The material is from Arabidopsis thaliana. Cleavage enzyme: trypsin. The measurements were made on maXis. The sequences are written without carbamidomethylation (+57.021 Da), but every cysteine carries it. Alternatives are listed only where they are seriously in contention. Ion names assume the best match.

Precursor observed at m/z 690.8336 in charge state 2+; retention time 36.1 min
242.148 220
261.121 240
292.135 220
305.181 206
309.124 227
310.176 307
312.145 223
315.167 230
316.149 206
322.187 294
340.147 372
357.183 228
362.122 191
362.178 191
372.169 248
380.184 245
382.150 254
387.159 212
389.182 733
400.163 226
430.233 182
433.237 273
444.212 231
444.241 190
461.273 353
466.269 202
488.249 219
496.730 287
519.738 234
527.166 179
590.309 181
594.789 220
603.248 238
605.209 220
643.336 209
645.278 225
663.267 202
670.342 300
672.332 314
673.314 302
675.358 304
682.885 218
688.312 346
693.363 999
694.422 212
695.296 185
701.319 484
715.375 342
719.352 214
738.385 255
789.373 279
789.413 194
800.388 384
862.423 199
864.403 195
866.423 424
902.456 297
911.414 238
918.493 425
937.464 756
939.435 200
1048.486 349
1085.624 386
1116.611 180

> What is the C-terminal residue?
K (lysine).

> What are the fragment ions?
y4	461.273
y5	590.309
y6	719.352
y7	866.423
y8	937.464
b3	316.149
b4	444.212
y4-NH3	444.241
y9-NH3	1048.486
b6-NH3	645.278

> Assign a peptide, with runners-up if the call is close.
1) SDLQAFEESNIK (confident)

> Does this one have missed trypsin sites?
The peptide contains none.

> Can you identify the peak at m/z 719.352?
The peak at m/z 719.352 is y6: the last 6 residues (EESNIK), charge 1+.

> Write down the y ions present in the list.
y4, y5, y6, y7 and y8.